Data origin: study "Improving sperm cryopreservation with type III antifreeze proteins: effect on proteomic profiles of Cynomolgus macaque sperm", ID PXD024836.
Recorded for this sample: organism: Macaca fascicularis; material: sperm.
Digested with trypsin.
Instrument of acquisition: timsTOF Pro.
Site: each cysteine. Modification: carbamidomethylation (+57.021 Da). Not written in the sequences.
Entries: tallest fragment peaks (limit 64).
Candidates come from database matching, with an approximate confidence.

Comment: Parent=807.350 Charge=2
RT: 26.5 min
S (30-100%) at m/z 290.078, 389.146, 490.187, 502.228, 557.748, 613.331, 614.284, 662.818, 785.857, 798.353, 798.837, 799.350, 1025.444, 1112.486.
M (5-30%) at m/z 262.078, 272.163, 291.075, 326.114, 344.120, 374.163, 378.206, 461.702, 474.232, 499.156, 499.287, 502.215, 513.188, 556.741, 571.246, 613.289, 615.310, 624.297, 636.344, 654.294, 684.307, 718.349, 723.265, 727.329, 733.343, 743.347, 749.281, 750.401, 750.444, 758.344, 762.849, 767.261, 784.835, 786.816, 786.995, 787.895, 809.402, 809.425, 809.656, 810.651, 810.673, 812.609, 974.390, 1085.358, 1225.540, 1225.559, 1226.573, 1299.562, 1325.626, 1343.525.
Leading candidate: CEVLSCDHNGGLPR
Est. probability: 0.99
Modifications: only the fixed ones | Monoisotopic mass: 1612.7086 Da | Explained intensity: 47% | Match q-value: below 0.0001 | Measured neutral mass: 1612.685 Da | Stretches of unproven order: G10-R14
What each peak is:
m/z 389.15: b3
m/z 1112.49: y10
m/z 798.84: p-NH3++
m/z 613.33: y6
m/z 1025.44: y9
m/z 290.08: b2
m/z 798.35: p-H2O++
m/z 662.82: y12++
m/z 502.23: b4
m/z 613.29: y11++
m/z 499.29: y5
m/z 262.08: a2
m/z 474.23: a4
m/z 1225.56: y11
m/z 749.28: b6
m/z 750.40: y7
m/z 718.35: y13-H2O++
m/z 571.25: b5-H2O
m/z 654.29: y12-NH3++
m/z 556.74: y10++
m/z 727.33: y13++